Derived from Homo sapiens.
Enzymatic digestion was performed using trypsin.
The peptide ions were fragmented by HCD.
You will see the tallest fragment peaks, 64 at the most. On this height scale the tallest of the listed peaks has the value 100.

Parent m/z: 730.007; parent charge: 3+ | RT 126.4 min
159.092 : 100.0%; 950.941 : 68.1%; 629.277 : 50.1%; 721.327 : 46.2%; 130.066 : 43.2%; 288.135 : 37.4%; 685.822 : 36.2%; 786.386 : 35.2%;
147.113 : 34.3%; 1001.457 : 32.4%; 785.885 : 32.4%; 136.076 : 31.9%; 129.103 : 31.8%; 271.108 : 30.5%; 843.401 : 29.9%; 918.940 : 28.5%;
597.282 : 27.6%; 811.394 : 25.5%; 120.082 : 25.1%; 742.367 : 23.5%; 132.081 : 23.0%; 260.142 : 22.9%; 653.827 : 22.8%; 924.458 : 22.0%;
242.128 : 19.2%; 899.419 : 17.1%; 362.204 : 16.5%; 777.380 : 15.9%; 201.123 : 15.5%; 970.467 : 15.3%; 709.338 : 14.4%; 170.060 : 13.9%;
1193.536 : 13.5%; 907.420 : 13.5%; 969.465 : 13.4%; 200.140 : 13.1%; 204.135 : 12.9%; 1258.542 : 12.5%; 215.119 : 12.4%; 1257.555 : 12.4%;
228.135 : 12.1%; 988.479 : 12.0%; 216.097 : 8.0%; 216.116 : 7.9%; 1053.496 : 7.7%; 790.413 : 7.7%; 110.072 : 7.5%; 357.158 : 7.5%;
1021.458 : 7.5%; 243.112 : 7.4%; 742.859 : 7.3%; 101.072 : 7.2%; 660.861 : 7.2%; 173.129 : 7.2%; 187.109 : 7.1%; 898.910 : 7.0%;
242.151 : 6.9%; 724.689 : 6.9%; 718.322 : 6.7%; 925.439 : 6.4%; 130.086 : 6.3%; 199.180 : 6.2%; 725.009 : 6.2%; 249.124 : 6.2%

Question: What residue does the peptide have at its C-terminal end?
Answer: Lysine, i.e. K.

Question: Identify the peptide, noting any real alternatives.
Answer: WTSQDSLLGM[+15.9949]EFSGRDASGK, probability 0.99

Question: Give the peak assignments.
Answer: y1 (147.113) | y2 (204.135) | y4 (362.204) | y8 (777.380) | y9 (924.458) | y10 (1053.496) | y12 (1257.555) | y12++ (629.277) | y13++ (685.822) | y14++ (742.367) | y15++ (785.885) | y16++ (843.401) | y17++ (907.420) | y18++ (950.941) | y19++ (1001.457) | b2 (288.135) | b9 (988.479) | b19++ (1021.458) | y1-H2O (129.103) | y1-NH3 (130.086) | y2-NH3 (187.109) | y12-CH4SO++ (597.282) | y13-CH4SO++ (653.827) | y16-CH4SO++ (811.394) | y17-NH3++ (898.910) | y18-CH4SO++ (918.940) | y19-CH4SO++ (969.465) | b3-H2O (357.158) | b9-H2O (970.467) | a2 (260.142) | int(SL-CO) (173.129) | int(SL) (201.123) | int(SQ) (216.097) | imm(Q) (101.072) | imm(F) (120.082) | imm(W) (159.092) | y15++ isotope (786.386)

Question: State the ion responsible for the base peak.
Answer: Ion imm(W) is the peak at m/z 159.092: the immonium ion of tryptophan.

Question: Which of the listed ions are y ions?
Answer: y1, y2, y4, y8, y9, y10, y12, y13, y14, y15, y16, y17, y18 and y19.